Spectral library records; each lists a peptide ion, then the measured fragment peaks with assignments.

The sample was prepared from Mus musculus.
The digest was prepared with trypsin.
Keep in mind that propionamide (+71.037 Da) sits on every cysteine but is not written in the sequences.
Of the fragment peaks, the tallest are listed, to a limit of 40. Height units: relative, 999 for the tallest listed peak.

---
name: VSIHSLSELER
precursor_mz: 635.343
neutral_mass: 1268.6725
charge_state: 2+
msms:
  - [110.0714, 751, "Imm-H"]
  - [120.0811, 69]
  - [129.1024, 58]
  - [136.0758, 89]
  - [159.1117, 57, "a2"]
  - [159.3861, 56]
  - [175.1187, 225, "y1"]
  - [187.1078, 167, "b2"]
  - [192.0682, 281]
  - [223.1562, 75, "IH-CO internal"]
  - [224.0406, 110]
  - [225.0977, 176, "HS internal"]
  - [228.1337, 87]
  - [233.1649, 58]
  - [251.1500, 136, "IH internal"]
  - [338.1826, 89, "SIH internal"]
  - [409.2535, 159, "a4"]
  - [417.2446, 101, "y3"]
  - [437.2480, 137, "b4"]
  - [476.7466, 330, "y8-H2O^2"]
  - [485.7510, 676, "y8^2"]
  - [511.6689, 59]
  - [524.2773, 108, "b5"]
  - [585.8136, 110, "y10^2"]
  - [626.3357, 164, "p-H2O^2"]
  - [633.3198, 285, "y5"]
  - [746.4094, 315, "y6"]
  - [833.4353, 999, "y7"]
  - [834.4261, 113]
  - [970.4903, 321, "y8"]
Posterior probability: 0.99

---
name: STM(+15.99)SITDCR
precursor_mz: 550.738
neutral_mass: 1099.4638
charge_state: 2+
msms:
  - [84.0811, 62]
  - [86.0967, 70, "Imm-L/I"]
  - [103.0214, 190]
  - [116.0707, 143]
  - [120.0477, 106]
  - [129.1022, 204]
  - [136.0755, 165]
  - [140.0705, 94]
  - [143.0813, 163]
  - [147.0584, 62]
  - [161.0917, 231, "a2"]
  - [171.0759, 56, "b2-H2O"]
  - [175.1189, 90, "y1"]
  - [185.0917, 101]
  - [189.0866, 219, "b2"]
  - [195.0759, 61]
  - [207.0795, 59, "M(+15.99)S-CO internal"]
  - [213.0860, 50]
  - [217.0632, 67, "M(+15.99)S-H2O internal"]
  - [223.0452, 215]
  - [235.0743, 114, "M(+15.99)S internal"]
  - [249.0898, 53, "TM(+15.99) internal"]
  - [318.1104, 74, "b3-H2O"]
  - [332.1377, 51, "y2-NH3"]
  - [336.1209, 63, "b3"]
  - [348.1575, 67, "M(+15.99)SI internal"]
  - [349.1643, 999, "y2"]
  - [374.1754, 136, "y6-H2O^2"]
  - [405.1426, 138, "b4-H2O"]
  - [423.1533, 60, "b4"]
  - [424.6992, 63]
  - [447.6936, 58, "y7-H2O^2"]
  - [464.1906, 125, "y3"]
  - [565.2380, 598, "y4"]
  - [662.3434, 54]
  - [678.3207, 219, "y5"]
  - [747.3413, 62, "y6-H2O"]
  - [765.3527, 574, "y6"]
  - [848.3896, 135, "y7-CH4SO"]
  - [912.3895, 108, "y7"]
Posterior probability: 0.99

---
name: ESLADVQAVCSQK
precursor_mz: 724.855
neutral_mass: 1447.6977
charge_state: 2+
msms:
  - [101.0712, 96, "Imm-Q"]
  - [129.1024, 141, "y1-H2O"]
  - [147.1122, 230, "y1"]
  - [171.0764, 101]
  - [185.1283, 107, "LA internal"]
  - [187.1080, 133]
  - [189.0871, 125, "a2"]
  - [192.0684, 817]
  - [199.0706, 507, "b2-H2O"]
  - [201.1231, 190, "SL internal"]
  - [217.0815, 400, "b2"]
  - [224.0400, 248]
  - [228.1346, 90, "VQ internal"]
  - [258.1444, 127, "y2-NH3"]
  - [266.1494, 289]
  - [275.1708, 93, "y2"]
  - [284.1602, 145]
  - [294.1432, 229]
  - [300.1540, 340, "LAD internal"]
  - [311.0111, 115]
  - [312.1545, 965, "b3-H2O"]
  - [330.1660, 381, "b3"]
  - [355.1961, 94]
  - [362.2030, 500, "y3"]
  - [382.0551, 140]
  - [383.1914, 342, "b4-H2O"]
  - [414.1966, 126, "ADVQ internal"]
  - [498.2178, 515, "b5-H2O"]
  - [513.2664, 117]
  - [516.2268, 145, "b5"]
  - [536.2479, 999, "y4"]
  - [597.2791, 89]
  - [635.3184, 409, "y5"]
  - [706.3536, 690, "y6"]
  - [816.3967, 135, "y7-H2O"]
  - [817.3892, 335, "y7-NH3"]
  - [834.4124, 763, "y7"]
  - [933.4800, 435, "y8"]
  - [1048.5060, 588, "y9"]
  - [1119.5400, 439, "y10"]
Posterior probability: 0.99